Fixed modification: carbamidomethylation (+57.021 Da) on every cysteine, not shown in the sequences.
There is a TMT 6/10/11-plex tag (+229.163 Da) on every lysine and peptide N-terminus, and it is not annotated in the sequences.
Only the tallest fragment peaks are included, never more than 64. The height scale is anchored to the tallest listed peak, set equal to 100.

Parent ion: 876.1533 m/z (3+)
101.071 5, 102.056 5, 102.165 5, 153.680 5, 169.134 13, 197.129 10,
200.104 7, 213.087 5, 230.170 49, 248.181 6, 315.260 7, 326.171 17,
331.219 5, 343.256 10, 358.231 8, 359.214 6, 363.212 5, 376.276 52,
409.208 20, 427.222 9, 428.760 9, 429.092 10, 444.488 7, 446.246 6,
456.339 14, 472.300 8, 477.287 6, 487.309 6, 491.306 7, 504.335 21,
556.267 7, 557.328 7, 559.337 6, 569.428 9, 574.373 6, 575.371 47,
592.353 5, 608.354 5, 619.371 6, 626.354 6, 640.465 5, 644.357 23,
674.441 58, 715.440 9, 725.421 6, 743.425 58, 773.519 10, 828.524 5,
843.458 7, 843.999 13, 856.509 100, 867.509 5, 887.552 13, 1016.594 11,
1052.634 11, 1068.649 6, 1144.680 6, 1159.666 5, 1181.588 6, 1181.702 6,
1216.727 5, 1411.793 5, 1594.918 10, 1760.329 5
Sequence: QAGASVLPVETEAQENVVAQK (prob. 0.99)
Modified residues: only the fixed ones | Chemical formula: C108[13C]8H194N28[15N]2O38 | Share of listed intensity explained: 65% | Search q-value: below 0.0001 | Protein match: Erythrocyte membrane protein band 4.1-like 2 (Epb41l2, A0A0G2K162) | Organism: Rattus norvegicus | Measured neutral mass: 2625.438 Da
Peak labels: y1 = 376.276, y2 = 504.335, y3 = 575.371, y4 = 674.441, y6 = 887.552, y7 = 1016.594, y9^2 = 608.354, b1 = 358.231, b4 = 557.328, b5 = 644.357, b6 = 743.425, b7 = 856.509, b9 = 1052.634, y2-17 = 487.309, b6-18 = 725.421, int(PV-28) = 169.134, int(PV) = 197.129, int(AQ) = 200.104, int(PVE) = 326.171, int(PVET) = 427.222, imm Q = 101.071, imm E = 102.056, tag ion = 230.170

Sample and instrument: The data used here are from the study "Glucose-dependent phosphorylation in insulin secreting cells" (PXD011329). The sample material stems from Rattus norvegicus. RIPA lysis, TCEP reduction, iodoacetamide alkylation, methanol/chloroform precipitation, trypsin/LysC digestion, TMT10plex labelling and pooling, TiO2 phosphopeptide enrichment; nano RP-LC MS/MS on an LTQ Orbitrap Elite with C18 PepMap columns. Sample conditions: strain: INS-1E; material: cell lysate; medium: Krebs-Ringer bicarbonate HEPES buffer; multiplexed conditions: high glucose 16.7 mM and low glucose 2.5 mM at 5, 30 and 60 min. Cleavage enzyme: trypsin. Measurements were performed with LTQ Orbitrap Elite as the instrument.